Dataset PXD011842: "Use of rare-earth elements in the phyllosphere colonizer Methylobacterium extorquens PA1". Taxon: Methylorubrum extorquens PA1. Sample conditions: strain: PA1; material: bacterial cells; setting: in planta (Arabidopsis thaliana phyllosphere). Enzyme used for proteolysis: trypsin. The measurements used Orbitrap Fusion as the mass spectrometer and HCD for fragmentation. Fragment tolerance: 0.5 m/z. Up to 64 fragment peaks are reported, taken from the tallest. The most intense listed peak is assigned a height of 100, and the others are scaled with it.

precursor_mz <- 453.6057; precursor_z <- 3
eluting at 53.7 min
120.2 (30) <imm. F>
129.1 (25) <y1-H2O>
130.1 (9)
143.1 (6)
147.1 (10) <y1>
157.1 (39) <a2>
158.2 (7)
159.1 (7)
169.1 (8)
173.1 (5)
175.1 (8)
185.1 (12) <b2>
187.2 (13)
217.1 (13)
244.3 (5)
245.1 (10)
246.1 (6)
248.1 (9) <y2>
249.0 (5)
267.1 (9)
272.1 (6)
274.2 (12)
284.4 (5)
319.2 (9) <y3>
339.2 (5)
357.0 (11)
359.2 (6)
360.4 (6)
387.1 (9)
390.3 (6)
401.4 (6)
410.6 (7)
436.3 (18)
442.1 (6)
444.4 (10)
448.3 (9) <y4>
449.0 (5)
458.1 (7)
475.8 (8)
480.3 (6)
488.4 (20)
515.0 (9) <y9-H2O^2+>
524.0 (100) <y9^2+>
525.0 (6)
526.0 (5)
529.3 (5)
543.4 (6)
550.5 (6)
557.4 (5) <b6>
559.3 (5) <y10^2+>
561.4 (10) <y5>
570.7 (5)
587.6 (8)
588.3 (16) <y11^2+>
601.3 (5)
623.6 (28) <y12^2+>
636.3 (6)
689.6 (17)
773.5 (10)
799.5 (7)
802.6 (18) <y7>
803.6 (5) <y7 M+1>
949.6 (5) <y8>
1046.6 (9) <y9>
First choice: LAGAPFLKIEATK
Match probability: 99%
Mods: none | Elemental formula: C64H107N15O17 | Explained intensity: 50% | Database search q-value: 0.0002 | Protein: ATP-dependent protease ATPase subunit HslU (hslU, A9W0F3) | Protein's organism: Methylorubrum extorquens | Residues whose order the peaks leave open: L7-K8